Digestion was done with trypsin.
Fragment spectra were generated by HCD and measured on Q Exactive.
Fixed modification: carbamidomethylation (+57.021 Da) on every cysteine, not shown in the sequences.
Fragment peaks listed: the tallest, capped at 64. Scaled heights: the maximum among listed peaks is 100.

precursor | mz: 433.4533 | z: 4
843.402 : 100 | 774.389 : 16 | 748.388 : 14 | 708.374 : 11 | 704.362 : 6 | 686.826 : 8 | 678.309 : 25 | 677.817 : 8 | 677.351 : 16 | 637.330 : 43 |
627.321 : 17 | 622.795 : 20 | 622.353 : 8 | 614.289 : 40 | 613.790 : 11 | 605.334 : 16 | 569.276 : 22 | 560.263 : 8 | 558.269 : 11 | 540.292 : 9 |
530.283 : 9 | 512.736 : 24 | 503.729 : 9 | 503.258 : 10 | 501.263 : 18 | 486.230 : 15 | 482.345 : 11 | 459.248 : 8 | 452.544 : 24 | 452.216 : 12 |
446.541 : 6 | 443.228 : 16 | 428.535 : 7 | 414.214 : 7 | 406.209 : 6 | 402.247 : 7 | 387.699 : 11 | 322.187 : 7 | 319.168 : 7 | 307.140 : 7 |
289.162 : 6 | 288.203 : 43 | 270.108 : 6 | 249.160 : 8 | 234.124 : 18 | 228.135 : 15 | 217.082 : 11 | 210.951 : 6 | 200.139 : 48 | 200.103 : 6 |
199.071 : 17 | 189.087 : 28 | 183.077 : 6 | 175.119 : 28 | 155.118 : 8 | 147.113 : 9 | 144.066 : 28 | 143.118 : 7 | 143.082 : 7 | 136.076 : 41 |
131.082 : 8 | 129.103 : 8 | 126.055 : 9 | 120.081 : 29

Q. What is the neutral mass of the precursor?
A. The m/z less the proton mass (1.00728), all multiplied by 4, is 1729.784 Da.

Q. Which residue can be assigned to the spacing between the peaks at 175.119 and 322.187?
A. The gap amounts to 147.068; the matching residue is phenylalanine (F) at residue mass 147.068.

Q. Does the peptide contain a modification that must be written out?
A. No, nothing to report.

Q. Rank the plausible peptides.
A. DTAAQETEHAFAHFR [secure]

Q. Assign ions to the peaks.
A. Imm-F at 120.081 | y1 at 175.119 | a2 at 189.087 | b2-18 at 199.071 | b2 at 217.082 | b3-18 at 270.108 | y2 at 322.187 | y7^2 at 443.228 | y3 at 459.248 | y4 at 530.283 | y9^2 at 558.269 | y10-18^2 at 613.790 | y10-17^2 at 614.289 | y10^2 at 622.795 | y5 at 677.351 | y11-18^2 at 677.817 | y11-17^2 at 678.309 | y11^2 at 686.826 | y6 at 748.388
Looks chimeric with: VRDDQLGGIFSHDIR, charge 4, m/z 432.73; its peaks: y2 at 288.203 | b4 at 486.230 | y4 at 540.292 | y5 at 627.321 | y6 at 774.389